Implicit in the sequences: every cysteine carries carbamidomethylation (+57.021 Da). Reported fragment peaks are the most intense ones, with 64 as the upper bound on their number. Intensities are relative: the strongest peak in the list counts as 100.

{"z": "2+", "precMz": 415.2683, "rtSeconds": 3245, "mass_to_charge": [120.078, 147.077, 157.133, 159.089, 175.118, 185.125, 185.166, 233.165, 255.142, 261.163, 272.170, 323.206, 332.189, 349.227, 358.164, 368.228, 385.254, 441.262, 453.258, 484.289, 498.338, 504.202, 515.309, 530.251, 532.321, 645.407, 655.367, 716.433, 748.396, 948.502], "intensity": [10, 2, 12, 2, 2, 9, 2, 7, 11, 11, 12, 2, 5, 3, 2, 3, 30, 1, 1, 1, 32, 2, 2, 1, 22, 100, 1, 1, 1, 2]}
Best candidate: ALLFIPR
P(correct): 60%
Other contenders: ALFLIPR (prob. 25%)
Neutral mass: 828.522 Da
Annotation for the leading candidate:
175.12: y1
272.17: y2
385.25: y3
532.32: y4
645.41: y5
323.21: y5 2+
185.13: b2
255.14: y2-NH3
368.23: y3-NH3
157.13: a2
120.08: Imm-F

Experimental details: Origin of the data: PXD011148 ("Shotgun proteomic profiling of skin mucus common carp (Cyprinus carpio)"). Species of origin: Cyprinus carpio. The sample: material: skin mucus; treatment: Ichthyophthirius multifiliis exposure by cohabitation; time: 9 days post-exposure; group: exposed 9 days. Protein cleavage by trypsin. Acquired on TripleTOF 5600.